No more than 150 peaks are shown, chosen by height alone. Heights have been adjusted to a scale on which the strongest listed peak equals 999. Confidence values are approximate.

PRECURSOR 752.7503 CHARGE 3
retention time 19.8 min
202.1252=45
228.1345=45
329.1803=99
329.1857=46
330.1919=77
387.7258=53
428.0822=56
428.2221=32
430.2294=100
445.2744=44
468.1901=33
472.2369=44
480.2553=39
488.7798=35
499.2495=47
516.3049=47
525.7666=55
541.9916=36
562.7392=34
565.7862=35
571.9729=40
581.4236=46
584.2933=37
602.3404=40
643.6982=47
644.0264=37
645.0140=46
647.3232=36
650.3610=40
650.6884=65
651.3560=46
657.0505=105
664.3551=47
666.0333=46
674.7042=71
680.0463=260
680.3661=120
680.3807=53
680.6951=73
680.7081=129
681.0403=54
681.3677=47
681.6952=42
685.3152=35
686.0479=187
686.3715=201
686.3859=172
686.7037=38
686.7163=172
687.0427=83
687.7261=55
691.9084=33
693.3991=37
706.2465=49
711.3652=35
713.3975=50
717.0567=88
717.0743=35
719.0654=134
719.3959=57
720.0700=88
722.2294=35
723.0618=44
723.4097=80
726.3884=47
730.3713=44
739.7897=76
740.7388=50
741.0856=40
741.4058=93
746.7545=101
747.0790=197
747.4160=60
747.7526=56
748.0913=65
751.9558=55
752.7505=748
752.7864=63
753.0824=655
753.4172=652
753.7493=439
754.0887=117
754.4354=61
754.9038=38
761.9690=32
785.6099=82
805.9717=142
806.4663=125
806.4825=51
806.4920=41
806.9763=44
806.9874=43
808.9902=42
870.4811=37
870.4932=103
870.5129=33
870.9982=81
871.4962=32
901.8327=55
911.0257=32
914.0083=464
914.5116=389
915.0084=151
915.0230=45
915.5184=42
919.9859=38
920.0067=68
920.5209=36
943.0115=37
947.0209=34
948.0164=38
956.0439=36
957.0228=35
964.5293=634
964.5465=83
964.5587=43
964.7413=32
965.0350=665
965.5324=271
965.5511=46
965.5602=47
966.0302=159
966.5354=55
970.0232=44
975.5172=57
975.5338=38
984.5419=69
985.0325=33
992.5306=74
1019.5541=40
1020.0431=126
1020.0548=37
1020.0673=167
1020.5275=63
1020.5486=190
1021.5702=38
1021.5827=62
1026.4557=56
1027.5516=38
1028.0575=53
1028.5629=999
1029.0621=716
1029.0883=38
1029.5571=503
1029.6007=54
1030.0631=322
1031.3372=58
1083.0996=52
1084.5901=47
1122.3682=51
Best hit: TVQTSEGVRPTAASEARLKALA (prob. 90%)
Formula: C95H166N30O33 | Calculated monoisotopic mass: 2255.2234 Da | Backbone bonds with an ion: 8 of 21
Annotated peaks:
1028.5629 y20 2+
752.7505 prec 3+
1029.0621 y20 2+ iso1
753.0824 prec 3+ iso1
753.4172 prec 3+ iso2
964.5293 y19 2+
1029.5571 y20 2+ iso2
914.0083 y18 2+
753.7493 prec 3+ iso3
914.5116 y18 2+ iso1
1030.0631 y20 2+ iso3
747.0790 prec-NH3 3+
915.0084 y18 2+ iso2
805.9717 y16 2+
719.0654 y21 3+
1020.0431 y20-NH3 2+
806.4663 y16 2+ iso1
870.4932 y17 2+
746.7545 prec-H2O 3+
430.2294 b4
329.1803 b3
870.9982 y17 2+ iso1
748.0913 prec-NH3 3+ iso3
747.4160 prec-NH3 3+ iso1
719.3959 y21 3+ iso1
747.7526 prec-NH3 3+ iso2
1029.6007 y10
1028.0575 b20 2+ iso1
499.2495 b5-H2O
1019.5541 y20-H2O 2+
1027.5516 b20 2+
1020.0548 y20-H2O 2+ iso1
685.3152 b7-H2O
871.4962 y17 2+ iso2

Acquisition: The sample is from Mus musculus. Experimental condition: material: cerebellum; extract: endogenous peptide extract. Enzyme field: none; sample not digested. Recorded on timsTOF HT.